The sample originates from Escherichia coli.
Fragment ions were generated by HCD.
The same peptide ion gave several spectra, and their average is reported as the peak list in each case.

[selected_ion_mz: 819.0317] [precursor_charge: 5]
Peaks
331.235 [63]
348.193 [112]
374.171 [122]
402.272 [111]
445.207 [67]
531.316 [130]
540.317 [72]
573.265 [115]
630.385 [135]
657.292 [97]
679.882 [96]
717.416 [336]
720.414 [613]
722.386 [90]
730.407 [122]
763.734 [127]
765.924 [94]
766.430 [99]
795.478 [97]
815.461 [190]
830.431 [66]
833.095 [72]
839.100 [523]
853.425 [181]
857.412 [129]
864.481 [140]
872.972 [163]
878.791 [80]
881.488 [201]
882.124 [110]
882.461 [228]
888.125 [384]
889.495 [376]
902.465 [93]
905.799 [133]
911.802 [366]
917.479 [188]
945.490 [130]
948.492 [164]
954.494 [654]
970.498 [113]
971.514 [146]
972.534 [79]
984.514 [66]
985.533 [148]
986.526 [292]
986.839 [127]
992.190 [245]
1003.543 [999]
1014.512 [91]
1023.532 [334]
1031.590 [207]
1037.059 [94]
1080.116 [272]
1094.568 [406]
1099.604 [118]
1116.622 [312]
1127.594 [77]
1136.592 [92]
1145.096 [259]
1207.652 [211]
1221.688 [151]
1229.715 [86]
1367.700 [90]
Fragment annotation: 331.24 (y3); 374.17 (int. PEF); 402.27 (y4); 445.21 (int. PEFA); 531.32 (y5); 540.32 (b10^2); 630.39 (y6); 679.88 (b13^2); 717.42 (y7); 730.41 (b14^2); 763.73 (b22^3); 765.92 (b15^2); 766.43 (b15^2 iso1); 795.48 (b7); 815.46 (b16^2); 839.10 (b24^3); 872.97 (b17^2); 888.13 (b25^3); 889.50 (y9); 911.80 (b26^3); 972.53 (b19^2); 985.53 (y10-18); 986.53 (y10-17); 1003.54 (y10); 1023.53 (parent^4); 1037.06 (b20^2); 1099.60 (y11-17); 1116.62 (y11); 1136.59 (b22-17^2); 1145.10 (b22^2); 1221.69 (b12); 1229.72 (y12)
Sequence: SIRPDIIVNAAAHTAVDKAESEPEFAQ(+0.98)LINATSVEAIAK
How sure: highly likely
Modifications: deamidation on Q27
Calculated mass: 4090.1223 Da
Protein match: dTDP-4-dehydrorhamnose reductase (rfbD, P37760)
Protein positions: 52-90
Organism: Escherichia coli
Order taken from the database: S1-I7, V8-A10, K18-A19, S21-E22, P23-E24, A31-T32, I37-K39